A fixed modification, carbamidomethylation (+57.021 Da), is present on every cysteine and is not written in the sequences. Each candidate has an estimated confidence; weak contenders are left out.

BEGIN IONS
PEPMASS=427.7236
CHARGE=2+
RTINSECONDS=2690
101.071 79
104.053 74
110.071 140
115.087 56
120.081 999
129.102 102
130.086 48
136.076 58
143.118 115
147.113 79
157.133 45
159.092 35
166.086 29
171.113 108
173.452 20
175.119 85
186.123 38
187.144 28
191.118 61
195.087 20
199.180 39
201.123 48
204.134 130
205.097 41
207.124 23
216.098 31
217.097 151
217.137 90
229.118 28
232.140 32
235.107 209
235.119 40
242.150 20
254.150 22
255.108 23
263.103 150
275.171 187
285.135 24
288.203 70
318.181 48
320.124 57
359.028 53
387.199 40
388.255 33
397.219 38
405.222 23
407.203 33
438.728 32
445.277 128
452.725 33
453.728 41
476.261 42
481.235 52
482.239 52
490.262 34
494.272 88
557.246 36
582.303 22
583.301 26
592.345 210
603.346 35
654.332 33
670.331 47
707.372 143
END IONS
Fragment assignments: {"immonium F": 120.081, "y6": 592.345, "a2": 235.107, "y3": 275.171, "b2": 263.103, "y7": 707.372, "y2": 204.134, "y5": 445.277, "int(GL-CO)": 143.118, "int(GL)": 171.113, "y1-H2O": 129.102, "y1": 147.113, "int(DFG)": 320.124, "y1-NH3": 130.086, "int(FGL)": 318.181, "int(FG)": 205.097, "y2-H2O": 186.123, "y4": 388.255, "int(GLA)": 242.150}
Candidate: FDFGLAGK, confident
Modifications: none; Molecular formula: C41H59N9O11; Monoisotopic mass: 853.4334 Da; Precursor mass error: -0.9 ppm; Cleavages seen: 7 of 7; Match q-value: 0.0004; Measured neutral mass: 853.433 Da; Stretches of unproven order: none

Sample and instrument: Digestion was done with trypsin. Instrument: Orbitrap Fusion (fragmentation by HCD).